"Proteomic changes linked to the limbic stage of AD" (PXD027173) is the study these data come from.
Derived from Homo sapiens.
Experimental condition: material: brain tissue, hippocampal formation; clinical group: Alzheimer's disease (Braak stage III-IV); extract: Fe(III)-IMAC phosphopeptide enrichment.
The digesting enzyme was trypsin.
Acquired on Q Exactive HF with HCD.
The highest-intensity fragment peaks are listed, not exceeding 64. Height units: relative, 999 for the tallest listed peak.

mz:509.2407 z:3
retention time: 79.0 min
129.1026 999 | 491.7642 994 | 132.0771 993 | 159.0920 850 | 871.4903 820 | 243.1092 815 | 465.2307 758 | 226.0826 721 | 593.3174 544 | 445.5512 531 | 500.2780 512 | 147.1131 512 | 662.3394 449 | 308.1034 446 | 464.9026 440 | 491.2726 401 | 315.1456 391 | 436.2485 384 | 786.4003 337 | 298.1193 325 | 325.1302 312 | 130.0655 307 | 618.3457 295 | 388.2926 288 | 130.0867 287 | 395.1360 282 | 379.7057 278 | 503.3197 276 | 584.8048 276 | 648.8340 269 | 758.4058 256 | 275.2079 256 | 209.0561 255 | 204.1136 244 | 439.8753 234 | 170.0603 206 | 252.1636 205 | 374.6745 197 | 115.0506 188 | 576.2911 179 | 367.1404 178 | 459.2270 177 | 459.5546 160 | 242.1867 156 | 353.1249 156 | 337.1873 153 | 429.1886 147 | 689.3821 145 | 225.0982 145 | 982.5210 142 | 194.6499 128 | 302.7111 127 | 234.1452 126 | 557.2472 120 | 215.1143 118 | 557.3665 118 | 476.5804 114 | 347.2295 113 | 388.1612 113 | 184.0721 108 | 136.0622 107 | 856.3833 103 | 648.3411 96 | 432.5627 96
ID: NQWQLS(ph)ADDLKK
Confidence: 99%
Elemental formula: C63H101N18O24P; Monoisotopic mass: 1524.6974 Da; Matched intensity: 48%; Bonds covered: 10 of 11; Taxon: Homo sapiens; Residues whose order the peaks leave open: N1-Q2
Fragment ions:
129.1026	y1-H2O
130.0867	y1-NH3
147.1131	y1
159.0920	immonium W
194.6499	y3++
215.1143	a2
225.0982	b2-H2O
226.0826	b2-NH3
242.1867	int(LK)
243.1092	b2
252.1636	y4++
275.2079	y2
315.1456	int(QW)
379.7057	y7-H3PO4++
388.2926	y3
429.1886	b3
436.2485	y8-H3PO4++
476.5804	prec-H3PO4+++
500.2780	y9-H3PO4++
503.3197	y4
557.2472	b4
593.3174	y10-H3PO4++
618.3457	y5
689.3821	y6
758.4058	y7-H3PO4
856.3833	y7
871.4903	y8-H3PO4